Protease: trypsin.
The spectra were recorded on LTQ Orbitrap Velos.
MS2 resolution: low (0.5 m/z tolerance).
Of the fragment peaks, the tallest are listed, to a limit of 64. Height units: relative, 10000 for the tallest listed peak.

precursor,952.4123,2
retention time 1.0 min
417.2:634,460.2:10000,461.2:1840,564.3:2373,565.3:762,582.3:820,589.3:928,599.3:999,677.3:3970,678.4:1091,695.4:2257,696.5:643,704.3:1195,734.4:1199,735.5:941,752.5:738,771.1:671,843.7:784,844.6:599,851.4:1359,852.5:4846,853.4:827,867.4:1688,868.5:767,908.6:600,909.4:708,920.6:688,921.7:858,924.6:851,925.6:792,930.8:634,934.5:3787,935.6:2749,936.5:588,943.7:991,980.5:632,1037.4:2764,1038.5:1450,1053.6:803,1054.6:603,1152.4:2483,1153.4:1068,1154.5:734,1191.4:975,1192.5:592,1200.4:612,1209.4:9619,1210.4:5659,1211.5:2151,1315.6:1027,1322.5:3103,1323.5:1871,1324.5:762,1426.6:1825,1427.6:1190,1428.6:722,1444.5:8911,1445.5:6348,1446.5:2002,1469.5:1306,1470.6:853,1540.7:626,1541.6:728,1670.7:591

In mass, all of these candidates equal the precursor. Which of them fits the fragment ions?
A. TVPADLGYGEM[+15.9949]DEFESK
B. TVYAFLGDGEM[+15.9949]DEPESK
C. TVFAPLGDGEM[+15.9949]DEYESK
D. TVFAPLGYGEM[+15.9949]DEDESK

Pick B, TVYAFLGDGEM[+15.9949]DEPESK. The counts of b and y ions that match are 3 for A, 25 for B, 3 for C and 4 for D.

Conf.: firm, 99%
Marked peaks:
417.2,b4-H2O
460.2,y4
461.2,y4 13C
564.3,b5-H2O
565.3,b5-H2O 13C
582.3,b5
589.3,y5
677.3,b6-H2O
678.4,b6-H2O 13C
695.4,b6
696.5,b6 13C
704.3,y6
734.4,b7-H2O
752.5,b7
851.4,y7
852.5,y15++
867.4,b8
868.5,b8 13C
943.7,prec-H2O++
980.5,y8
1037.4,y9
1038.5,y9 13C
1053.6,b10
1054.6,b10 13C
1152.4,y10
1153.4,y10 13C
1191.4,y11-H2O
1200.4,b11
1209.4,y11
1210.4,y11 13C
1315.6,b12
1322.5,y12
1323.5,y12 13C
1426.6,b13-H2O
1427.6,b13-H2O 13C
1444.5,b13
1445.5,b13 13C
1469.5,y13
1470.6,y13 13C
1540.7,y14
1541.6,b14
1670.7,b15